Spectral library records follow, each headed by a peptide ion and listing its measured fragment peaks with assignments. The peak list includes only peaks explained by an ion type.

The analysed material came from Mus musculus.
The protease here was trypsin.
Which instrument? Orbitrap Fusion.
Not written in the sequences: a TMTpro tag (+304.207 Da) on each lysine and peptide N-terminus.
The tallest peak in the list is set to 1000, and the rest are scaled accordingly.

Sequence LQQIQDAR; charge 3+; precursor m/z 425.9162
[
246.157 [1000] y2
418.300 [877] b1
305.216 [492] tag ion
546.359 [366] b2
489.244 [307] y4
390.305 [304] a1
175.119 [281] y1
158.093 [166] y1-17
229.130 [126] y2-17
674.419 [123] b3
472.217 [115] y4-17
602.328 [105] y5
361.184 [100] y3
646.424 [53] a3
518.365 [48] a2
112.087 [28] Imm-R-17
]
How sure: very high

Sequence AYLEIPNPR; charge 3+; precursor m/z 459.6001
[
483.269 [1000] y4
539.317 [740] b2
376.253 [523] b1
255.146 [331] y2-17
652.401 [302] b3
781.444 [289] b4
272.173 [267] y2
212.103 [165] PN internal
348.258 [154] a1
511.322 [150] a2
725.396 [121] y6
369.189 [113] y3-17
386.216 [110] y3
175.119 [100] y1
596.353 [99] y5
136.076 [90] Imm-Y
242.138 [88] y4(2+)
466.243 [86] y4-17
305.215 [74] tag ion
158.093 [64] y1-17
624.406 [60] a3
184.108 [52] PN-28 internal
753.452 [47] a4
215.140 [44] LE-28 internal
707.387 [31] y6-18
254.162 [26] y2-18
243.135 [25] LE internal
325.186 [20] IPN internal
]
How sure: very high

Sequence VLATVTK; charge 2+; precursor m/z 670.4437
[
404.284 [1000] b1
376.290 [575] a1
552.370 [486] y2
517.369 [464] b2
588.407 [401] b3
305.215 [390] tag ion
752.487 [353] y4
451.322 [324] y1
689.455 [265] b4
651.439 [241] y3
936.608 [223] y6
788.523 [183] b5
823.524 [155] y5
770.509 [102] b5-18
185.129 [79] LA internal
]
How sure: very high

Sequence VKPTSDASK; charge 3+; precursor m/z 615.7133
[
1009.552 [1000] y7
305.216 [993] tag ion
451.322 [969] y1
404.285 [918] b1
609.392 [609] y3
618.879 [566] b6(2+)
376.290 [549] a1
418.798 [373] b2(2+)
721.432 [274] y8(2+)
811.452 [236] y5
836.590 [223] b2
538.354 [210] y2
1236.754 [159] b6
724.420 [156] y4
912.500 [134] y6
]
How sure: very high

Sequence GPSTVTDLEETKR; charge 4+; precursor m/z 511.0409
[
362.237 [1000] b1
648.363 [667] y8(2+)
647.371 [440] b4
528.312 [424] b3-18
629.360 [404] b4-18
540.325 [350] y6(2+)
546.323 [261] b3
597.838 [243] y7(2+)
419.261 [163] y4(2+)
305.215 [130] tag ion
173.129 [126] TV-28 internal
175.119 [121] y1
619.375 [120] a4
483.782 [116] y5(2+)
201.124 [100] TV internal
518.328 [76] a3
697.898 [72] y9(2+)
217.082 [62] TD internal
746.442 [60] b5
334.241 [48] a1
]
How sure: very high